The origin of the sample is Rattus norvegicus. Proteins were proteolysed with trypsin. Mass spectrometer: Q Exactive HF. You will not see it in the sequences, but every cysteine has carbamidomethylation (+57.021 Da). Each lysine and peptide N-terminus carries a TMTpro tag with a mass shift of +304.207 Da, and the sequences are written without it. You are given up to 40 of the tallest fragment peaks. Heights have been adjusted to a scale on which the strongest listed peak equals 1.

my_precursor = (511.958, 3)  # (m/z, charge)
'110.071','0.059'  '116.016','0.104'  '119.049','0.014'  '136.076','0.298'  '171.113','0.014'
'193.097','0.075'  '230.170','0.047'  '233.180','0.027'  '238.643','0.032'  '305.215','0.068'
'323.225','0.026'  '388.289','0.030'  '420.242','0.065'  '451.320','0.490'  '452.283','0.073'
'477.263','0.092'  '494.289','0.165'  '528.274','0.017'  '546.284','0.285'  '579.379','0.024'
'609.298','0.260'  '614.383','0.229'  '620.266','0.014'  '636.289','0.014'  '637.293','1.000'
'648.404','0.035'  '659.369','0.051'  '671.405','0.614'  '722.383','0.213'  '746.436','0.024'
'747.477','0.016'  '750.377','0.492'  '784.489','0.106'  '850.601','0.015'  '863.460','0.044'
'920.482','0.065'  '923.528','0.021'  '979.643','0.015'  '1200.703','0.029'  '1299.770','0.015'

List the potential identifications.
DGCILGYK
Assignment confidence: 0.99

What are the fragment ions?
451.320: y1, 614.383: y2, 671.405: y3, 784.489: y4, 420.242: b1, 477.263: b2, 637.293: b3, 750.377: b4, 863.460: b5, 920.482: b6, 609.298: a3, 722.383: a4, 171.113: internal-LG, 136.076: imm Y, 305.215: cleaved tag

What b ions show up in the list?
b1, b2, b3, b4, b5 and b6.